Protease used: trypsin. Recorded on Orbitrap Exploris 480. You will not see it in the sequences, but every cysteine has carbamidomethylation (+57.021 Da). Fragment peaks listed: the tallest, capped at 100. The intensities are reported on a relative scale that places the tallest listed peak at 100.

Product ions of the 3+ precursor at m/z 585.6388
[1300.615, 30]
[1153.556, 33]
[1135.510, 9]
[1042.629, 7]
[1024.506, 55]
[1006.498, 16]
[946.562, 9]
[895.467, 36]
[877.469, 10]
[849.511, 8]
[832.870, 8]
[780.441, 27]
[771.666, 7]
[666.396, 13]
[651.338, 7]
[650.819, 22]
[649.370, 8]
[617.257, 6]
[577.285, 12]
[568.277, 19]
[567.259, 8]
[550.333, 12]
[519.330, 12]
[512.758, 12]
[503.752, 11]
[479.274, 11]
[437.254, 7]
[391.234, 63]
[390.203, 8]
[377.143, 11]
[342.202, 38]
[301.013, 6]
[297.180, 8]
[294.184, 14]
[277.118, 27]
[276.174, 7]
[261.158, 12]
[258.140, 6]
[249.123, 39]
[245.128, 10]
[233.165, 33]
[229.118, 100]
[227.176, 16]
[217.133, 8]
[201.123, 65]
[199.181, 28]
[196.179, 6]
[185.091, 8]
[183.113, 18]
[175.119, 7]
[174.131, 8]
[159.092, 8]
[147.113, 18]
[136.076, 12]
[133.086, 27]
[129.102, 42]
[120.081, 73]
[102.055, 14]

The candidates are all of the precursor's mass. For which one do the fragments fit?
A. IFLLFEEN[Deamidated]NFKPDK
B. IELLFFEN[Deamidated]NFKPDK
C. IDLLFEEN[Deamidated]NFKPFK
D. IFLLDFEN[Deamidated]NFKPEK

It's C: IDLLFEEN[Deamidated]NFKPFK. Matches (b and y ions) = 2 for A, 1 for B, 15 for C and 6 for D.

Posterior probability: 0.98
Fragment annotation:
mz,ion
102.055,immonium E
120.081,immonium F
129.102,y1-H2O
147.113,y1
199.181,int(LL-CO)
201.123,a2
217.133,int(PF-CO)
227.176,int(LL)
229.118,b2
233.165,int(LF-CO)
245.128,int(PF)
249.123,int(FE-CO)
261.158,int(LF)
277.118,int(FE)
294.184,y2
342.202,b3
377.143,int(N[Deamidated]NF)
390.203,int(LFE)
391.234,y3
503.752,y8-H2O^2
512.758,y8^2
519.330,y4
568.277,y9-H2O^2
577.285,y9^2
649.370,y5-NH3
650.819,y10^2
666.396,y5
780.441,y6
895.467,y7
1006.498,y8-H2O
1024.506,y8
1153.556,y9
1300.615,y10